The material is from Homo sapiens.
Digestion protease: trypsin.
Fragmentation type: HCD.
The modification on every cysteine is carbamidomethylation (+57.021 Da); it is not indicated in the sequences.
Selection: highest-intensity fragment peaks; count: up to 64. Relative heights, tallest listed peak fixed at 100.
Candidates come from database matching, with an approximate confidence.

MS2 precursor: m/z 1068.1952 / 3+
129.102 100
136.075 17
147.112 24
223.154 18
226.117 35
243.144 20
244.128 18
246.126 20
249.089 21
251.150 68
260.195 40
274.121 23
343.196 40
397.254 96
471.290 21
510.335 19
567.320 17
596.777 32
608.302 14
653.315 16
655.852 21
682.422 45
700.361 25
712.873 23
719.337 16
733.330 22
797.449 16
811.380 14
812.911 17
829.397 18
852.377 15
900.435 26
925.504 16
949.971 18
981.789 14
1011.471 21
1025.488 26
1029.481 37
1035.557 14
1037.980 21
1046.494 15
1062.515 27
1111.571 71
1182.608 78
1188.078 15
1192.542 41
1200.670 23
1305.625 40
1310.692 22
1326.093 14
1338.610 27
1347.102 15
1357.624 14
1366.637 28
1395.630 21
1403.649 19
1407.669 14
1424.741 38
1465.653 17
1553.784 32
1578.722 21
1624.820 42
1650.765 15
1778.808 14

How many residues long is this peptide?
It contains 28 residues.

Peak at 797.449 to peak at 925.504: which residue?
The separation is 128.055, consistent with glutamine (Q) at residue mass 128.059.

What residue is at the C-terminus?
It is lysine (K).

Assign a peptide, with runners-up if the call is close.
KVDKNDEAEYICIAENKAGEQDATIHLK
Posterior probability: 99%

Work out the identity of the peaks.
129.102 -> y1-H2O; 397.254 -> y3; 1182.608 -> y11; 1111.571 -> y10; 251.150 -> internal-IH; 682.422 -> y6; 1624.820 -> y15; 1192.542 -> b10; 260.195 -> y2; 343.196 -> b3; 1305.625 -> b11; 1424.741 -> y13; 1029.481 -> b9; 1553.784 -> y14; 596.777 -> b10++; 1366.637 -> y24++; 1338.610 -> b24-NH3++; 1062.515 -> precursor-NH3+++; 900.435 -> b8; 1025.488 -> y27+++; 700.361 -> b6; 147.112 -> y1; 274.121 -> internal-IC; 712.873 -> y13++; 1310.692 -> y12; 733.330 -> b12++; 655.852 -> y12++; 1578.722 -> b13; 1037.980 -> b18-NH3++; 471.290 -> b4; 1011.471 -> b9-H2O; 243.144 -> internal-KN; 246.126 -> internal-IC-CO; 1403.649 -> b25++; 510.335 -> y4; 829.397 -> b7; 223.154 -> internal-IH-CO; 244.128 -> internal-DK; 567.320 -> b5-H2O; 1465.653 -> b12; 812.911 -> y15++; 136.075 -> imm. Y; 925.504 -> y8; 797.449 -> y7; 653.315 -> b11++; 1046.494 -> b18++; 1347.102 -> b24++; 811.380 -> b7-H2O; 1778.808 -> b15; 1357.624 -> y24-H2O++